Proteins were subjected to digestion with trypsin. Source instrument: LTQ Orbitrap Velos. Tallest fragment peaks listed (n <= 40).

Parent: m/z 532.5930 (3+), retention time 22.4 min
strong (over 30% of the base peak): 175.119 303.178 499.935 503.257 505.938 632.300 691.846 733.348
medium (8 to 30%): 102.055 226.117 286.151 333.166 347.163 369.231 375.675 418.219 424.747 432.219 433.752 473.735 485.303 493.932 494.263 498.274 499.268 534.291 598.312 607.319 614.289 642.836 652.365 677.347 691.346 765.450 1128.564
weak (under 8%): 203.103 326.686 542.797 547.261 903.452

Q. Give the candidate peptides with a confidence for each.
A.
1. [iTRAQ4plex]-S[Phospho]RPQGLTEAEQR, secure

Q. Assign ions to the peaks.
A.
- 175.119: y1 +R
- 303.178: y2 +Q
- 432.219: y3 +E
- 503.257: y4 +A
- 632.300: y5 +E
- 733.348: y6 +T
- 903.452: y8 +GL
- 1128.564: y10 +PQ
- 642.836: y11(2+) +R
- 347.163: b4(2+)
- 375.675: b5(2+) +G
- 547.261: b8(2+) +LTE
- 286.151: y2-17
- 614.289: y5-18
- 652.365: b5-98
- 326.686: b5-98(2+)
- 765.450: b6-98
- 433.752: b7-98(2+)
- 473.735: b7-18(2+)
- 498.274: b8-98(2+)
- 598.312: b10-98(2+)
- 499.935: parent-98(3+)
- 226.117: internal PQ
- 102.055: immonium E

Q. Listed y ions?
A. y1, y2, y3, y4, y5, y6, y8, y10 and y11.

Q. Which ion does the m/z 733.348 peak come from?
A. The m/z 733.348 peak is y6, meaning the last 6 residues (TEAEQR), charge 1+.

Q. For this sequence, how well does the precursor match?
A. The calculated m/z comes out at 532.5935, for an error of -0.9 ppm.